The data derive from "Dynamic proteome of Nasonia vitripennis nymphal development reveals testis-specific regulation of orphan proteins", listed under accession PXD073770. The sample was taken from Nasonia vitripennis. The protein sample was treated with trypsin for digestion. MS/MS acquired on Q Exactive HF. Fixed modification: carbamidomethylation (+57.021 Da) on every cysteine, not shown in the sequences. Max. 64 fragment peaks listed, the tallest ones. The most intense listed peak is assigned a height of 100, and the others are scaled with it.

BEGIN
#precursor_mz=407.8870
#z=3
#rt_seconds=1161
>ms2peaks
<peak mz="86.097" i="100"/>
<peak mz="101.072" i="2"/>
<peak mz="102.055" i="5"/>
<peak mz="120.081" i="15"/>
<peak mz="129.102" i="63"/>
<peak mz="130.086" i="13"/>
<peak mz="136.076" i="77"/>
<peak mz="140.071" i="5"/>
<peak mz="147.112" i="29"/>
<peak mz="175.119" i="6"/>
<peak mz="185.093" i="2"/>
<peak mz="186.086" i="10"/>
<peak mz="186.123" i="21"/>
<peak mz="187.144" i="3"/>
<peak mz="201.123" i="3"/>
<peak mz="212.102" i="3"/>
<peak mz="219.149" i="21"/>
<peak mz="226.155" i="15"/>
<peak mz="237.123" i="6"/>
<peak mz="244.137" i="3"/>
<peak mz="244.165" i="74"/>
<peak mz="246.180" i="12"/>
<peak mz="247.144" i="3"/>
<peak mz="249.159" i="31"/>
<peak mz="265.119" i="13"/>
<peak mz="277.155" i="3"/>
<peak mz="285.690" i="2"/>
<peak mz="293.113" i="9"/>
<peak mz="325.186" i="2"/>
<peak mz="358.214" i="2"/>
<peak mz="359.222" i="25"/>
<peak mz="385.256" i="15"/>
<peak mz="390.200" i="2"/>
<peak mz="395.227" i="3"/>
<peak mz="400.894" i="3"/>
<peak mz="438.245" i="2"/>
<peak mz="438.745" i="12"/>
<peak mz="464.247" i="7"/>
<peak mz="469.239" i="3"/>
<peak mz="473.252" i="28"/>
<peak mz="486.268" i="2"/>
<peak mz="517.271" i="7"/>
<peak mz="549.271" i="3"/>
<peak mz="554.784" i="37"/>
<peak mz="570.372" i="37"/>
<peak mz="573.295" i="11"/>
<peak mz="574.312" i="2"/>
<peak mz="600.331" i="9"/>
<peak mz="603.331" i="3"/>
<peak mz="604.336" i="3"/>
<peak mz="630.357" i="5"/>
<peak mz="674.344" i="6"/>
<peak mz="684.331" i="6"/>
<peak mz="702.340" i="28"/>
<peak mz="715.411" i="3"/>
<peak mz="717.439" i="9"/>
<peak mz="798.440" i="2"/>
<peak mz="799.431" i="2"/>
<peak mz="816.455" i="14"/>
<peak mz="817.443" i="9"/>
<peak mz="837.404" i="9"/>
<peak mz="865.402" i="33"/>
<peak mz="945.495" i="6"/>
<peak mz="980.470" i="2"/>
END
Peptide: LYETVRSEPK
ID confidence: confident
Modified residues: none
Theoretical neutral mass: 1220.6401 Da
Mass error: -0.8 ppm
Matched intensity: 59%
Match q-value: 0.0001
Protein: glutathione transferase (100116992, K7J2N2)
Species: Nasonia vitripennis
Precursor neutral mass: 1220.639 Da
Marked peaks: L/I immonium (86.10); E immonium (102.06); y1-H2O (129.10); y1-NH3 (130.09); Y immonium (136.08); y1 (147.11); internal TV (201.12); y2-H2O (226.16); y2 (244.17); a2 (249.16); internal YE-CO (265.12); b2 (277.16); internal YE (293.11); y8-H2O++ (464.25); y8++ (473.25); internal ETVR (486.27); y9++ (554.78); y6 (715.41); y7-H2O (798.44); y7-NH3 (799.43); y7 (816.46); y8 (945.50)